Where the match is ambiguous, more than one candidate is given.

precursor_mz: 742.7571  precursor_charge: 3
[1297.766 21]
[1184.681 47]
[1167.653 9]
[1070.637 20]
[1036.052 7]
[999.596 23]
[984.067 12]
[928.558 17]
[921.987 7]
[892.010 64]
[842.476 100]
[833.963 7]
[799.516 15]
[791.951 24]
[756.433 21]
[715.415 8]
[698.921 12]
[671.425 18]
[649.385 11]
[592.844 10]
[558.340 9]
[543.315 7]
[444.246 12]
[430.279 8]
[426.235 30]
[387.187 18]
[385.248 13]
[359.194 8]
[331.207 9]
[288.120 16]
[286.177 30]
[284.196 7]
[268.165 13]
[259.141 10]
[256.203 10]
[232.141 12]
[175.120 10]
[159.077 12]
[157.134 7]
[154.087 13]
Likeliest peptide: SATK(+56.03)VTADVINAAEKLQVVGR
ID confidence: good, 90%
Modified residues: propionylation on K4 | Chemical formula: C96H168N28O32 | Calculated mass: 2225.2379 Da | Precursor mass error: +5.2 ppm | Share of listed intensity explained: 92% | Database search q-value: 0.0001 | Protein: D-3-phosphoglycerate dehydrogenase (PHGDH, O43175) | Observed mass: 2225.249 Da | Order not fixed by the main ion series: S1-A2
What each peak is: 842.476 [y16++], 892.010 [y17++], 1184.681 [y11], 286.177 [int TK(+56.03)], 426.235 [b4-H2O], 791.951 [y15++], 999.596 [y9], 1297.766 [y12], 756.433 [y14++], 1070.637 [y10], 671.425 [y6], 387.187 [int VTAD], 928.558 [y8], 288.120 [int TAD], 799.516 [y7], 268.165 [int TK(+56.03)-H2O], 385.248 [int TK(+56.03)V], 159.077 [b2], 698.921 [y13++], 444.246 [b4], 232.141 [y2], 984.067 [y18++], 649.385 [y12++], 175.120 [y1], 256.203 [int K(+56.03)V-CO], 592.844 [y11++], 558.340 [y5], 1167.653 [y11-NH3], 331.207 [y3], 430.279 [y4], 543.315 [b5], 833.963 [y16-NH3++], 284.196 [int K(+56.03)V]

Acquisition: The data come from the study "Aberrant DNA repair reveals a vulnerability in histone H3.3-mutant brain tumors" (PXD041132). Species: Homo sapiens. Sample conditions: strain: U2OS; material: cells (histone gel bands from total extract). The proteins had been digested by trypsin. Tandem mass spectra were obtained on Q Exactive HF by means of HCD fragmentation.